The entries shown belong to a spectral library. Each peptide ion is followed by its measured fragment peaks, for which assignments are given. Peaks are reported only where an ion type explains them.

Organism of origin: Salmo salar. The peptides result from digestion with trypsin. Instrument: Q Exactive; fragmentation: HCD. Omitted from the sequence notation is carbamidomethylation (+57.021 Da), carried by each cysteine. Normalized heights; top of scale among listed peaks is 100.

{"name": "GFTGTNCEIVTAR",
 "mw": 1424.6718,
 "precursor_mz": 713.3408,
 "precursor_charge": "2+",
 "x": [120.08, 133.04, 141.07, 158.09, 159.08, 175.12, 177.10, 205.10, 216.10, 246.16, 275.08, 288.13, 290.08, 306.15, 330.18, 345.16, 347.20, 403.17, 404.12, 446.21, 446.27, 464.22, 523.26, 551.77, 552.27, 559.36, 602.29, 688.40, 848.43, 962.47, 1063.52, 1120.54, 1221.58],
 "rel_int": [75, 11, 6, 6, 15, 48, 100, 59, 7, 23, 9, 14, 7, 21, 6, 10, 72, 7, 8, 7, 62, 6, 8, 6, 6, 52, 19, 46, 59, 53, 18, 46, 14],
 "label": ["Imm-F", "Imm-C(cam)", "int TG-H2O", "y1-NH3", "int TG", "y1", "a2", "b2", "int TN", "y2", "int NC", "b3-H2O", "int CE", "b3", "y3-NH3", "b4-H2O", "y3", "int CEI", "int NCE", "b5-H2O", "y4", "b5", "y9-H2O^2+", "y10-H2O^2+", "y10-NH3^2+", "y5", "y11-H2O^2+", "y6", "y7", "y8", "y9", "y10", "y11"]}
Conf.: near certain, 99%

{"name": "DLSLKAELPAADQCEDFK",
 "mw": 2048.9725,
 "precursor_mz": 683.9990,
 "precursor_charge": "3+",
 "x": [101.07, 120.08, 129.10, 130.09, 133.04, 141.10, 147.11, 159.08, 169.10, 187.07, 201.09, 201.12, 229.12, 240.13, 242.19, 244.09, 276.17, 294.18, 298.14, 316.15, 355.16, 405.11, 409.21, 411.22, 442.27, 538.25, 590.75, 610.36, 628.36, 698.28, 757.41, 809.31, 826.34, 852.48, 870.49, 941.36, 1012.40, 1083.44, 1180.49],
 "rel_int": [9, 24, 74, 22, 9, 43, 51, 7, 42, 9, 7, 100, 30, 15, 7, 9, 6, 63, 25, 21, 24, 16, 18, 11, 38, 12, 28, 12, 13, 29, 39, 19, 20, 8, 54, 32, 30, 18, 11],
 "label": ["Imm-Q", "Imm-F", "y1-H2O", "y1-NH3", "Imm-C(cam)", "int PA-CO", "y1", "int AD-CO", "int PA", "int AD", "int AE", "a2", "b2", "int PAA", "int LK", "int DQ", "y2-H2O", "y2", "b3-H2O", "b3", "int PAAD", "int CED", "y3", "b4-H2O", "int LKAE", "y4", "y10^2+", "b6-H2O", "b6", "y5", "b7", "y6-NH3", "y6", "b8-H2O", "b8", "y7", "y8", "y9", "y10"]}
Conf.: near certain, 99%

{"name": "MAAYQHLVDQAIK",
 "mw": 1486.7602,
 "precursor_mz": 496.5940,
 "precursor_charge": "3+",
 "x": [101.07, 104.05, 110.07, 129.10, 130.09, 136.08, 147.11, 175.09, 203.08, 207.11, 235.11, 251.15, 260.20, 274.12, 292.13, 315.13, 331.23, 414.20, 441.28, 442.27, 459.29, 462.27, 500.22, 517.79, 574.32, 606.28, 643.35, 673.39, 678.86, 786.47, 923.53],
 "rel_int": [16, 100, 39, 33, 31, 54, 37, 70, 36, 12, 7, 10, 15, 10, 7, 7, 10, 6, 6, 6, 14, 12, 6, 8, 12, 20, 13, 19, 15, 17, 21],
 "label": ["Imm-Q", "Imm-M", "Imm-H", "y1-H2O", "y1-NH3", "Imm-Y", "y1", "a2", "b2", "int AY-CO", "int AY", "int HL", "y2", "b3", "int YQ", "int DQA", "y3", "int VDQA", "y4-H2O", "y4-NH3", "y4", "y8^2+", "int AYQH", "y9-NH3^2+", "y5", "b11-NH3^2+", "y11^2+", "y6", "y12^2+", "y7", "y8"]}
Conf.: near certain, 99%